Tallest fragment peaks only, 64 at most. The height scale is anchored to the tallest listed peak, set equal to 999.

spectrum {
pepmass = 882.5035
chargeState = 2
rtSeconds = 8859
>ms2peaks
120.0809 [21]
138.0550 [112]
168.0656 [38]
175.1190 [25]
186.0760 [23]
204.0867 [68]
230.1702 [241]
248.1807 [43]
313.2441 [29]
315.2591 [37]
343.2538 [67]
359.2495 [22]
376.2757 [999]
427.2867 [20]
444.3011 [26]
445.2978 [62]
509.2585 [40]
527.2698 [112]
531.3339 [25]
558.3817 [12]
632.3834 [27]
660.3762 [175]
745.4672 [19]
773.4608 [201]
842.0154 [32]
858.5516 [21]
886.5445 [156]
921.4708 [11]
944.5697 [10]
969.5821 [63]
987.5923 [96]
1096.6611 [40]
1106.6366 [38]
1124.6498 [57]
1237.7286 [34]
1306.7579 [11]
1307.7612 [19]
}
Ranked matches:
* (tmt)-LTSELITHIC(triox)K(tmt) [very likely]
Chemical formula: C71[13C]8H136N16[15N]2O24S | Calculated monoisotopic mass: 1762.9905 Da | Precursor error: +1.1 ppm | Share of listed intensity explained: 82% | Source protein: Interferon-induced GTP-binding protein Mx1 (MX1, P20591) | Precursor neutral mass: 1762.992 Da
Fragment ions: 230.1702 whole tag, 315.2591 a1, 343.2538 b1, 359.2495 y1-NH3, 376.2757 y1, 444.3011 b2, 509.2585 y2-H2O, 527.2698 y2, 531.3339 b3, 632.3834 a4, 660.3762 b4, 745.4672 a5, 773.4608 b5, 858.5516 a6, 886.5445 b6, 969.5821 b7-H2O, 987.5923 b7, 1096.6611 a8, 1106.6366 b8-H2O, 1124.6498 b8, 1237.7286 b9

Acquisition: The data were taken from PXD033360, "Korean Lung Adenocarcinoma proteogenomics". Sample: Homo sapiens. Sample details: material: lung tissue; clinical group: never-smoker lung adenocarcinoma without EGFR or ALK alteration; extract: tryptic peptides, high-pH reversed-phase fraction, global proteome; fraction: 5. Digestion protease: trypsin. Mass spectrometer: Q Exactive. Fragmentation method: HCD.